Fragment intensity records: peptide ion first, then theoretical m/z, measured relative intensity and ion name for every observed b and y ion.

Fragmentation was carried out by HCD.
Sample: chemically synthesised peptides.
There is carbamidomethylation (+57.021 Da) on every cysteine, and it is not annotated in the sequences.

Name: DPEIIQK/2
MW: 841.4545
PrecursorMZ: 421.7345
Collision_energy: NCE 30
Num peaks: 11
147.113 35 y1
213.087 31 b2
275.171 36 y2
342.130 54 b3
364.221 100 y6++
388.255 46 y3
455.214 18 b4
501.340 44 y4
568.298 6 b5
630.382 62 y5
727.435 8 y6

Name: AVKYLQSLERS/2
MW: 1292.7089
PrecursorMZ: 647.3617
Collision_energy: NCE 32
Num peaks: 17
106.050 2 y1
171.113 6 b2
262.151 6 y2
299.208 4 b3
391.194 4 y3
462.271 19 b4
504.278 4 y4
562.309 61 y9++
575.355 5 b5
591.310 23 y5
594.840 2 b10++
611.843 7 y10++
703.414 2 b6
719.368 42 y6
832.452 67 y7
995.516 100 y8
1123.611 21 y9

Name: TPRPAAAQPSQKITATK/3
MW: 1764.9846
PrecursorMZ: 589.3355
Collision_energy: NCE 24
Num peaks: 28
147.113 15 y1
248.160 8 y2
297.672 6 b6++
319.198 4 y3
333.190 17 b7++
355.209 5 b3
397.219 61 b8++
420.245 6 y4
487.287 100 y9++
489.262 4 b10++
523.299 8 b5
533.329 6 y5
551.317 5 y10++
553.291 3 b11++
586.835 3 y11++
594.336 20 b6
617.339 3 b12++
661.424 6 y6
665.373 39 b7
673.881 6 b13++
724.404 6 b14++
759.923 13 b15++
789.483 9 y7
793.432 64 b8
810.447 15 b16++
876.515 8 y8
973.568 74 y9
1105.575 2 b11

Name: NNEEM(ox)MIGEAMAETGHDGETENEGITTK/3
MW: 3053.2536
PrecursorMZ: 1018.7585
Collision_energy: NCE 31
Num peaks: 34
147.113 17 y1
229.093 66 b2
248.160 30 y2
349.208 55 y3
358.136 49 b3
462.292 10 y4
487.178 15 b4
519.314 33 y5
634.214 12 b5
648.356 13 y6
715.823 7 y13++
744.334 6 y14++
762.399 17 y7
765.254 6 b6
794.858 14 y15++
859.379 11 y16++
878.338 4 b7
891.442 7 y8
894.898 17 y17++
960.418 17 y18++
992.490 17 y9
995.937 21 y19++
1060.458 10 y20++
1088.969 100 y21++
1145.511 34 y22++
1178.554 34 y11
1211.031 14 y23++
1284.549 7 y24++
1293.580 31 y12
1430.639 17 y13
1487.661 21 y14
1588.708 21 y15
1788.788 9 y17
1919.829 5 y18

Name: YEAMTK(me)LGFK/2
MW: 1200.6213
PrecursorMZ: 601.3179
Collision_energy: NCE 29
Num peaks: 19
147.113 9 y1
293.113 53 b2
294.181 4 y2
351.203 4 y3
364.150 25 b3
419.746 2 y7++
455.265 44 y8++
464.287 5 y4
495.191 1 b4
519.786 24 y9++
596.238 1 b5
606.397 8 y5
707.445 26 y6
838.486 28 y7
851.433 4 b7
908.455 7 b8
909.523 100 y8
1038.565 18 y9
1055.523 9 b9

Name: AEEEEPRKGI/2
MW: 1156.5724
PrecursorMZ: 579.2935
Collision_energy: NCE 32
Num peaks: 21
189.123 3 y2
201.087 69 b2
285.690 2 y5++
317.218 4 y3
330.130 17 b3
350.211 3 y6++
414.732 7 y7++
459.172 9 b4
473.319 3 y4
479.254 39 y8++
513.746 4 b9++
543.775 26 y9++
570.372 100 y5
588.215 3 b5
699.415 36 y6
828.457 52 y7
841.369 2 b7
957.500 81 y8
969.464 3 b8
1026.485 2 b9
1086.543 4 y9